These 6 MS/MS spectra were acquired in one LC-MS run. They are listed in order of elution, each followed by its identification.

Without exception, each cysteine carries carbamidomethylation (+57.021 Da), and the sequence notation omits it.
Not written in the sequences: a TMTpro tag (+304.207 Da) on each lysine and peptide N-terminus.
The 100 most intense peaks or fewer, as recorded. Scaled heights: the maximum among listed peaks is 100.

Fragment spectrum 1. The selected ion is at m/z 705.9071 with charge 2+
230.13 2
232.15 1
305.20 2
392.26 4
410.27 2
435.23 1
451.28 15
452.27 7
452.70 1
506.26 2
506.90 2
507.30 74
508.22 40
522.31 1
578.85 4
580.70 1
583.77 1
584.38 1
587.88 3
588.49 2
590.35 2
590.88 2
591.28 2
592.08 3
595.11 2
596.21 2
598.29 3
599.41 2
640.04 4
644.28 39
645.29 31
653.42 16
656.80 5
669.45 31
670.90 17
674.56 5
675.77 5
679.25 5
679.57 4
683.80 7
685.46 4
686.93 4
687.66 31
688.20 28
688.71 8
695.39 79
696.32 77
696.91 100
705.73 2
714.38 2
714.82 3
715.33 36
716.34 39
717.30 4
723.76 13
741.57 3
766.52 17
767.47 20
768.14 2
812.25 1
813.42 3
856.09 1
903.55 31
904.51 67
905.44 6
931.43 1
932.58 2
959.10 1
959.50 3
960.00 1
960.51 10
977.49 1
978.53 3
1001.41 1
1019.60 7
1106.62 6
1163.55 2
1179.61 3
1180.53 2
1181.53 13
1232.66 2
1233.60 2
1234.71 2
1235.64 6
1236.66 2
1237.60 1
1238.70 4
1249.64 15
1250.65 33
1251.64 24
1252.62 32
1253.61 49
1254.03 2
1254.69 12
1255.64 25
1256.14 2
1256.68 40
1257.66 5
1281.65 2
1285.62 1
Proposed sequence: SDHAPFK via the M+1 peak (very high)
PTMs: only the fixed ones; Matched intensity: 24%; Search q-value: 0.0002; Protein match: Aminopeptidase Y (Arg, Lys, Leu preference) (KY5_6276c, A0A291QII5); Measured neutral mass: 1409.800 Da (M+1 peak)
Explained peaks:
392.26 → b1
451.28 → y1
507.30 → b2
598.29 → y2
644.28 → b3
695.39 → y3
715.33 → b4
766.52 → y4
903.55 → y5
959.50 → b6

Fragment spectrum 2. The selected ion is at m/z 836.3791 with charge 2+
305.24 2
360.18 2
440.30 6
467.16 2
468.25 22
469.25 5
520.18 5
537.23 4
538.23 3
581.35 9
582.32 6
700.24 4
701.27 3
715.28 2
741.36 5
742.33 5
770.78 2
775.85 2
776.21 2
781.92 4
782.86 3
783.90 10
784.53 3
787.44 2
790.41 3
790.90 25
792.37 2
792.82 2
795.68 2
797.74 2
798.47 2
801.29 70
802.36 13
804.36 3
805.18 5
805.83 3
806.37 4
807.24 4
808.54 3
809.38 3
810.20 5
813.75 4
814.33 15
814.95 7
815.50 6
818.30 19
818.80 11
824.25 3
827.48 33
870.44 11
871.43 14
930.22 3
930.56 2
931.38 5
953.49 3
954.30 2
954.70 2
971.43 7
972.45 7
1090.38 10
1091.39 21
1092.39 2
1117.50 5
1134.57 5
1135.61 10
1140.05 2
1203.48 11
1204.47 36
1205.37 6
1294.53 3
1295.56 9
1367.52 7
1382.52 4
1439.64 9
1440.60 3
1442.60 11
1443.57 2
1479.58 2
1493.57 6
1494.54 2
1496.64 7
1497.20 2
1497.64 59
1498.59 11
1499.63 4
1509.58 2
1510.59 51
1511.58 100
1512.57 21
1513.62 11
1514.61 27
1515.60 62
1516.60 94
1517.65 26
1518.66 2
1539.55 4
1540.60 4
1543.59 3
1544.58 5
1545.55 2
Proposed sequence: YLCETYCSDR via the M+1 peak (very high)
PTMs: only the fixed ones; Matched intensity: 19%; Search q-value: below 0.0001; Protein match: Oligopeptide ABC transporter, periplasmic oligopeptide-binding protein OppA (KY5_0067, A0A291Q0Q4); Measured neutral mass: 1670.744 Da (M+1 peak)
Explained peaks:
440.30 → a1
468.25 → b1
469.25 → b1 isotope
520.18 → y4-NH3
537.23 → y4
581.35 → b2
700.24 → y5
741.36 → b3
801.29 → y6
802.36 → y6 isotope
870.44 → b4
930.22 → y7
953.49 → b5-H2O
954.30 → b5-H2O isotope
971.43 → b5
1090.38 → y8
1134.57 → b6
1203.48 → y9
1294.53 → b7
1496.64 → b9

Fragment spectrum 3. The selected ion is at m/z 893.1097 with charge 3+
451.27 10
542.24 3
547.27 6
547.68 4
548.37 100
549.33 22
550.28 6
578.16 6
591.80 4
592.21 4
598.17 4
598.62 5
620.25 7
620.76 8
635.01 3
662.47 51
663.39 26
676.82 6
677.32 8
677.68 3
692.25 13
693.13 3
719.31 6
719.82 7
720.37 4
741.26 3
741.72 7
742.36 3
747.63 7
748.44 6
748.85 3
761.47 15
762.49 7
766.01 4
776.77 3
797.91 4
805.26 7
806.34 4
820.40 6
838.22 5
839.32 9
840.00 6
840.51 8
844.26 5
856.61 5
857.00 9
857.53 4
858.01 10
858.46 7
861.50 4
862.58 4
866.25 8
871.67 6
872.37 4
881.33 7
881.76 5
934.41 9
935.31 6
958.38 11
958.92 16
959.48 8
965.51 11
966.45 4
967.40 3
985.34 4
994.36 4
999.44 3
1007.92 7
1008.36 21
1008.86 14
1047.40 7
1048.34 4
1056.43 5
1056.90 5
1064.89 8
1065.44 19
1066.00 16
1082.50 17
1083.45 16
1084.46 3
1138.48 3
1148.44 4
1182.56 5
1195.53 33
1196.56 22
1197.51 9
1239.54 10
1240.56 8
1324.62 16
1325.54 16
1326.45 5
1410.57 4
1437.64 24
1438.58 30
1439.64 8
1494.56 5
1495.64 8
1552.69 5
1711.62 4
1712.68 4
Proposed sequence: TCGSEGWIELGGCGM(+15.99)VNPK via the M+1 peak (very high)
PTMs: oxidation on M15; Matched intensity: 53%; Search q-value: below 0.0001; Protein match: Phenylalanine--tRNA ligase alpha subunit (pheS, A0A291Q3S0); Measured neutral mass: 2676.307 Da (M+1 peak)
Explained peaks:
451.27 → y1
548.37 → y2
549.33 → y2 isotope
591.80 → y8++
620.76 → y9++
662.47 → y3
663.39 → y3 isotope
676.82 → y10++
692.25 → b4-H2O
693.13 → b4-H2O isotope
719.31 → b10++
761.47 → y4
762.49 → y4 isotope
797.91 → y12++
839.32 → b5
958.38 → b15++
965.51 → y6
966.45 → y6 isotope
1008.36 → b16++
1065.44 → b17++ or b7-NH3
1082.50 → b7
1182.56 → y8
1195.53 → b8
1196.56 → b8 isotope
1239.54 → y9
1240.56 → y9 isotope
1324.62 → b9
1325.54 → b9 isotope
1437.64 → b10

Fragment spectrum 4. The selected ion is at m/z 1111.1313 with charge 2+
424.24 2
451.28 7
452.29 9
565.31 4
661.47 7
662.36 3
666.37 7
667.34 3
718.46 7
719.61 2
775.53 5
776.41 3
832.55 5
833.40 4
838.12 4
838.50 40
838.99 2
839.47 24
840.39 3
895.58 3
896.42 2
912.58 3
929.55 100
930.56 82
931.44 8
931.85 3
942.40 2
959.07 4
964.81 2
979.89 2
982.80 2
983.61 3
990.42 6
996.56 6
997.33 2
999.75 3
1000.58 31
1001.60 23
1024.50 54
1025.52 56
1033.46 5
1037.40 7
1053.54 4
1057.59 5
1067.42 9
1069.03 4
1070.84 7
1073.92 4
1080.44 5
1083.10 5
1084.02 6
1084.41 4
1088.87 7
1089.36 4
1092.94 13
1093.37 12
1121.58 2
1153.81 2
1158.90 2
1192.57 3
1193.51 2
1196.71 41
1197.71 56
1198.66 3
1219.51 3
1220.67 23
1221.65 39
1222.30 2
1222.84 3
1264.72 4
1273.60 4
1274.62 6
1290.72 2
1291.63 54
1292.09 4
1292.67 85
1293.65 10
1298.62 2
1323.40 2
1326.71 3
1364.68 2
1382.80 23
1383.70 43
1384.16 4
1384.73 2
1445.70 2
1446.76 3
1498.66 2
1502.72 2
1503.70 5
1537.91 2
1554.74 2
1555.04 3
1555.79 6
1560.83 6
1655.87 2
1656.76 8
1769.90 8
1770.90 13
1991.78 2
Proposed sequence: FLTGDGEPVAPGGGPLK via the M+1 peak (very high)
PTMs: only the fixed ones; Matched intensity: 44%; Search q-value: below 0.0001; Protein match: Glycerate kinase (KY5_6775, A0A291QK16); Measured neutral mass: 2220.248 Da (M+1 peak)
Explained peaks:
424.24 → a1
451.28 → y1
452.29 → b1
565.31 → b2
661.47 → y3
662.36 → y3 isotope
666.37 → b3
667.34 → b3 isotope
718.46 → y4
719.61 → y4 isotope
775.53 → y5
776.41 → y5 isotope
832.55 → y6
838.50 → b5
895.58 → b6
896.42 → b6 isotope
912.58 → y7-NH3
929.55 → y7
983.61 → y8-NH3
996.56 → a7
1000.58 → y8
1001.60 → y8 isotope
1024.50 → b7
1121.58 → b8
1196.71 → y10
1220.67 → b9
1273.60 → b10-H2O
1291.63 → b10
1382.80 → y12
1445.70 → b12
1502.72 → b13
1554.74 → y14
1655.87 → y15
1656.76 → b15
1769.90 → b16

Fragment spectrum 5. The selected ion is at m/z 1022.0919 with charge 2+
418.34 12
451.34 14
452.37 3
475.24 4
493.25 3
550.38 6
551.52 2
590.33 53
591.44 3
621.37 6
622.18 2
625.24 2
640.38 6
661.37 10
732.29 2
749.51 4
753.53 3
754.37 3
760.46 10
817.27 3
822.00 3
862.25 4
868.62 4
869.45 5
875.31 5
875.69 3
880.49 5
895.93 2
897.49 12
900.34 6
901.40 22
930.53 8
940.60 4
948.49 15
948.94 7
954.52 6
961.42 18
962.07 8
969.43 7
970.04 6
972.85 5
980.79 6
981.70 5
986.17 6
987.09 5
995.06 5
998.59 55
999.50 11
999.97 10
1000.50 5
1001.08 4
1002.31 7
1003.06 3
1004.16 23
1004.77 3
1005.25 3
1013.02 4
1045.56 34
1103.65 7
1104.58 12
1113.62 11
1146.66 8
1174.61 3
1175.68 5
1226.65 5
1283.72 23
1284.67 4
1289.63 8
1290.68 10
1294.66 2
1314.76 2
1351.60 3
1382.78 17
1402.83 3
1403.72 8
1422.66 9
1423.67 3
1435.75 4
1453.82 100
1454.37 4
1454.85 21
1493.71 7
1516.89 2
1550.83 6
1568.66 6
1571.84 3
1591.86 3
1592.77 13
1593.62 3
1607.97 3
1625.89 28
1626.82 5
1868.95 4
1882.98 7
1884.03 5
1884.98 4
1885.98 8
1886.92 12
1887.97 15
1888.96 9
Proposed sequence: IGN(+0.98)AVGLDTPASAVALLR (very high)
PTMs: deamidation on N3; Matched intensity: 47%; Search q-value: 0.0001; Measured neutral mass: 2042.169 Da
Explained peaks:
418.34 → b1
475.24 → b2
590.33 → b3
591.44 → b3 isotope
661.37 → b4
760.46 → b5
880.49 → y9-NH3
897.49 → y9
930.53 → b7
998.59 → y10
999.50 → y10 isotope
1045.56 → b8
1113.62 → y11
1146.66 → b9
1283.72 → y13
1284.67 → y13 isotope
1314.76 → b11
1382.78 → y14
1435.75 → y15-H2O
1453.82 → y15
1550.83 → y16-H2O
1571.84 → b14
1625.89 → y17
1626.82 → y17 isotope
1868.95 → b17

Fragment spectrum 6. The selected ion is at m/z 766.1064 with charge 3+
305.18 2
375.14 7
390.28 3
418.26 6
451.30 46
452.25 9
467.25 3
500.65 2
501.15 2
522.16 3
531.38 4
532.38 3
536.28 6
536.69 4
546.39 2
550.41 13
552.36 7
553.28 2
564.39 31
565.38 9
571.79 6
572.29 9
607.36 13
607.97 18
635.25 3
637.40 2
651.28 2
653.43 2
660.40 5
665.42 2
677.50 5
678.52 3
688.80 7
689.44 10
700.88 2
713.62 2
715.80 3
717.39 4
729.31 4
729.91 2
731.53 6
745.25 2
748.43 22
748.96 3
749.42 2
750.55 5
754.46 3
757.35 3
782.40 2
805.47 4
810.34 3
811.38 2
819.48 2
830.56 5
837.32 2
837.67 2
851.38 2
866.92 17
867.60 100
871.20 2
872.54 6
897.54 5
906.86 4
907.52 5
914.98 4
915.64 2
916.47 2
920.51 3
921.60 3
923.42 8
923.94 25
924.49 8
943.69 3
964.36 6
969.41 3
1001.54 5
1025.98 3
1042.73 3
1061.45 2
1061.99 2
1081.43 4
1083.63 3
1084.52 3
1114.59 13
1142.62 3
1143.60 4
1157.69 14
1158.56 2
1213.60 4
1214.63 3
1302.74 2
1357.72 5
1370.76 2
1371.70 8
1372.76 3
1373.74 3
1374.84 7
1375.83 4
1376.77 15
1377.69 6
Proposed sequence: LNPLEEAAAYDQLLK (very high)
PTMs: only the fixed ones; Matched intensity: 32%; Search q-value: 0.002; Measured neutral mass: 2295.297 Da
Explained peaks:
390.28 → a1
418.26 → b1
451.30 → y1
452.25 → y1 isotope
564.39 → y2
565.38 → y2 isotope
572.29 → b8++
607.36 → b9++
677.50 → y3
678.52 → y3 isotope
805.47 → y4
866.92 → b13++
920.51 → y5
923.94 → b14++
1083.63 → y6
1142.62 → b8
1213.60 → b9
1214.63 → b9 isotope
1376.77 → b10
1377.69 → b10 isotope

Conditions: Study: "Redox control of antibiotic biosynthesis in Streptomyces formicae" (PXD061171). The sample was taken from Streptomyces formicae. Digestion of the proteins employed trypsin. MS2 spectra: CID, acquired on Orbitrap Eclipse. Expect fragment mass errors of up to 0.5 m/z.